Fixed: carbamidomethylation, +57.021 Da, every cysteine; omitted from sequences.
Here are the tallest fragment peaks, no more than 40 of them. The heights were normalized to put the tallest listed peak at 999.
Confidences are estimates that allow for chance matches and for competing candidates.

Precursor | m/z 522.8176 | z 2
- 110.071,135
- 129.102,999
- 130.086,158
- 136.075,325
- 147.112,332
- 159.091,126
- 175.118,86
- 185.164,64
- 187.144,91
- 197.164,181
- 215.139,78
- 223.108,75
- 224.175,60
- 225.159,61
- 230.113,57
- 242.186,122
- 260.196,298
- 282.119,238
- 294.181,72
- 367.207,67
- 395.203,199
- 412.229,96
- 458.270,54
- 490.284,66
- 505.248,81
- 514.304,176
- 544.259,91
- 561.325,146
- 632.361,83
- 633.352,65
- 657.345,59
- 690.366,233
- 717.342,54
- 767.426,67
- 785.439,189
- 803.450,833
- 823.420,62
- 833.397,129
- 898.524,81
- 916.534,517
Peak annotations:
mz,ion
147.112,y1
260.196,y2
490.284,y4
561.325,y5
690.366,y6
803.450,y7
916.534,y8
242.186,b2
785.439,b7
898.524,b8
129.102,y1-18
130.086,y1-17
224.175,b2-18
225.159,b2-17
767.426,b7-18
514.304,precursor-17^2+
Peptide: KLLEATELK
Probability correct: 99%
Lower-ranked matches: n/a
Molecular formula: C47H85N11O15; Precursor error: -1.9 ppm; Matched intensity: 63%; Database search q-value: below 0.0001; Source protein: Spectrin alpha chain, non-erythrocytic 1 (SPTAN1, Q13813); Organism: Homo sapiens

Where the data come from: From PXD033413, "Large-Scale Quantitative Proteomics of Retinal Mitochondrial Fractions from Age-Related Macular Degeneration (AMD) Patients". Origin (species): Homo sapiens. Recorded for this sample: material: retinal pigment epithelium, organelle-enriched fraction; clinical group: early AMD (Minnesota Grading System stage 2). Digestion was done with trypsin. Mass spectrometer: Orbitrap Fusion Lumos.